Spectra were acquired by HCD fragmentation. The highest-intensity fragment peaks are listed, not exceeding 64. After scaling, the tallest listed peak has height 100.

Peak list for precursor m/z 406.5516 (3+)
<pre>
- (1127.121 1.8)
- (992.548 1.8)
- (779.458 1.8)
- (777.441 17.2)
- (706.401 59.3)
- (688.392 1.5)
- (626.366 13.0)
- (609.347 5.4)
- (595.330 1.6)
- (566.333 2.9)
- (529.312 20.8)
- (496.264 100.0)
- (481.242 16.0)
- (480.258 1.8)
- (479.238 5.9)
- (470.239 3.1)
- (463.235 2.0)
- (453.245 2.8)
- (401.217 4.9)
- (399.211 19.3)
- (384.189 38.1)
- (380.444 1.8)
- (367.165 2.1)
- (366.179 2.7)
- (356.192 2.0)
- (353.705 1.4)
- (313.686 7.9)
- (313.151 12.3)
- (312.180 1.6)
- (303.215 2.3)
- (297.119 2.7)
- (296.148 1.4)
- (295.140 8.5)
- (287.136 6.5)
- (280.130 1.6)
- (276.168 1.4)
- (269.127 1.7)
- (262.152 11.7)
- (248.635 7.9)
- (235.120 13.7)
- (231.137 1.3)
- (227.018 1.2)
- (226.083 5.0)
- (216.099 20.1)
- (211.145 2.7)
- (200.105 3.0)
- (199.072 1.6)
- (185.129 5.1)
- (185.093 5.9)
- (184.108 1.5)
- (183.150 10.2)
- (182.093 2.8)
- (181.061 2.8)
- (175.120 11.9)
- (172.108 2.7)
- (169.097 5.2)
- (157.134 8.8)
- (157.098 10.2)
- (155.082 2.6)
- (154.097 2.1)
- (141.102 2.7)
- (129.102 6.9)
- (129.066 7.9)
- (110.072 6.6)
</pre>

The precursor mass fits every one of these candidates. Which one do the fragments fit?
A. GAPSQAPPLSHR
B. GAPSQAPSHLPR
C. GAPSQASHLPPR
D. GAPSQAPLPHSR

D
Matching the b and y ions to the spectrum gives 11 for A, 8 for B, 7 for C and 13 for D.

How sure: 99%
Annotated peaks: 496.26: y4 | 706.40: y6 | 384.19: int. APSQ | 216.10: int. SQ | 399.21: y3 | 777.44: y7 | 481.24: int. PSQAP | 235.12: int. PH | 313.15: b4 | 175.12: y1 | 262.15: y2 | 157.10: int. PS-CO | 183.15: int. PL-CO | 295.14: b4-H2O | 129.07: b2 | 248.64: y4²⁺ | 110.07: imm H | 287.14: int. SQA | 185.09: int. PS | 479.24: y4-NH3 | 609.35: y5 | 169.10: int. AP | 470.24: b10-NH3²⁺ | 200.11: y3²⁺ | 453.25: y8²⁺ | 211.15: int. PL | 141.10: int. AP-CO | 269.13: int. SQA-H2O | 688.39: y6-H2O | 353.71: y6²⁺